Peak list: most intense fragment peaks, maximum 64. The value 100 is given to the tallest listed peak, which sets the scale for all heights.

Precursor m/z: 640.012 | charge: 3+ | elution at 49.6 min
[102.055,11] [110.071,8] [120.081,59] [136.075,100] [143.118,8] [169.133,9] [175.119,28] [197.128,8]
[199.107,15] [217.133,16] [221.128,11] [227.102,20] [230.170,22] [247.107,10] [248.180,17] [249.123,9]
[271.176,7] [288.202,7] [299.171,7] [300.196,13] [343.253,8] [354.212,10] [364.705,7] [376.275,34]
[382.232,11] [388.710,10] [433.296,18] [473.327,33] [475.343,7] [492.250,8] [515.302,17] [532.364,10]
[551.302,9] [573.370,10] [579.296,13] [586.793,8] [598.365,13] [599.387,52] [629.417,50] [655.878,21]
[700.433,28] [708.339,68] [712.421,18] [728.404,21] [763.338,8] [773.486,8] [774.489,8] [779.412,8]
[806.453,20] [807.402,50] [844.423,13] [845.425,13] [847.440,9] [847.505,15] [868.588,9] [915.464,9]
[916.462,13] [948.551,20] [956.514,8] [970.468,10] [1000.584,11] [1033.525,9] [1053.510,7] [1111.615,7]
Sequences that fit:
1. [TMT6plex]-GYEEVYTFTPTILR | 99%
Modifications: a TMT 6/10/11-plex tag on the N-terminus; Chemical formula: C87[13C]4H137N18[15N]O26; Share of listed intensity explained: 51%; Backbone bonds with an ion: 9 of 13; Neutral mass: 1917.014 Da
What each peak is: 102.055 (imm E), 120.081 (imm F), 136.075 (imm Y), 175.119 (y1), 199.107 (internal TP), 221.128 (internal TF-CO), 230.170 (tag ion), 249.123 (internal TF), 271.176 (y2-NH3), 288.202 (y2), 300.196 (y5++), 551.302 (a3), 579.296 (b3), 599.387 (y5), 700.433 (y6), 708.339 (b4), 779.412 (a5), 807.402 (b5), 847.505 (y7), 948.551 (y8), 970.468 (b6), 1053.510 (b7-H2O), 1111.615 (y9)
Likely co-fragmented peptide: [TMT6plex]-DAVVDDAPETVTALLR, charge 3, m/z 638.69; its peaks: 515.302 (b3), 573.370 (y5), 773.486 (y7), 844.423 (b6), 915.464 (b7)

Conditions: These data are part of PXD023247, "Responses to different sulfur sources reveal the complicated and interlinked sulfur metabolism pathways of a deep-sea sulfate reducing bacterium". This one is from Oceanidesulfovibrio marinus. Sample conditions: run type: fraction series; strain: CS1; material: cells. Proteins were cut into peptides with trypsin. Fragmentation was carried out by HCD, with Q Exactive Plus as the instrument.